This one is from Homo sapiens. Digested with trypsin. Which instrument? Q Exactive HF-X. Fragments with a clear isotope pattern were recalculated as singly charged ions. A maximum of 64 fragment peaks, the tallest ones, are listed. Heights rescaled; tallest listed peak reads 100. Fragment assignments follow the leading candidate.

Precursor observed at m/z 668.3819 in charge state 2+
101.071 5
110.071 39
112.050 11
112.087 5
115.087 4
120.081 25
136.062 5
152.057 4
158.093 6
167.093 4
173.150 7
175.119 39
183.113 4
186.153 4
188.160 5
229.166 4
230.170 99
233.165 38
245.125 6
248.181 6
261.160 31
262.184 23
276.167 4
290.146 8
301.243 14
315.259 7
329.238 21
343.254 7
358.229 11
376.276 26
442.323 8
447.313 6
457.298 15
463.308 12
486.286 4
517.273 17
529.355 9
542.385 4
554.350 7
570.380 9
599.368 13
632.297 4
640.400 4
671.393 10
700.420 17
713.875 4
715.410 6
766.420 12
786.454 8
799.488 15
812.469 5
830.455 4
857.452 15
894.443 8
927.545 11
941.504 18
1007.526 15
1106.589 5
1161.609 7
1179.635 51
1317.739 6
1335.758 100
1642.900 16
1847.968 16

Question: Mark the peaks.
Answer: imm(Q) at 101.07, imm(R-NH3) at 112.09, imm(F) at 120.08, y1-NH3 at 158.09, y1 at 175.12, intact tag at 230.17, y2-NH3 at 245.13, a1 at 301.24, b1 at 329.24, b2 at 442.32, b3 at 529.36, b5 at 700.42, b6 at 799.49, y8 at 894.44, b7 at 927.55, y9 at 1007.53, precursor at 1335.76

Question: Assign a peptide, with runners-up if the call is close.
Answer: [TMT6plex]-VLSNGVQFSR (confidence 99%)

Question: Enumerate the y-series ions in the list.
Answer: y1, y8 and y9.

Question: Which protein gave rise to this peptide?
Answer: Galactose mutarotase (GALM, Q96C23), residues 122 to 131.